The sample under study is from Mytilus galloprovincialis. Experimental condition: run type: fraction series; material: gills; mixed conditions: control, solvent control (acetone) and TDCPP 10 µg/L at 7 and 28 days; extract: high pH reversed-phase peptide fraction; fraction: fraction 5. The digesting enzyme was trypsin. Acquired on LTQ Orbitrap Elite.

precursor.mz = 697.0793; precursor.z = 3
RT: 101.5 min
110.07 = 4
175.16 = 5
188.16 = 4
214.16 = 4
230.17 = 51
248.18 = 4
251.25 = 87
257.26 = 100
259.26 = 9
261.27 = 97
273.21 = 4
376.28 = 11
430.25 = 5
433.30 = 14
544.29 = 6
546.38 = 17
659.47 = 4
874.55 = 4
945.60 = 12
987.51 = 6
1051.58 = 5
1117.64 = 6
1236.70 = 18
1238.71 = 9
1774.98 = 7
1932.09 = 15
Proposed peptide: (+229.16)-AENAK(+229.16)GDANTILGK(+229.16)
Probability correct: 99%
Intensity explained: 26%
Cleavages seen: 9 of 13
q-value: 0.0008
Protein: Laminin, beta 1 (MGAL_10B068290, A0A8B6D042)
Residues: 1553-1566
What each peak is: whole tag 230.17, a1 273.21, y1 376.28, b2 430.25, y2 433.30, b3 544.29, y3 546.38, y4 659.47, y6 874.55, y7 945.60, y9 1117.64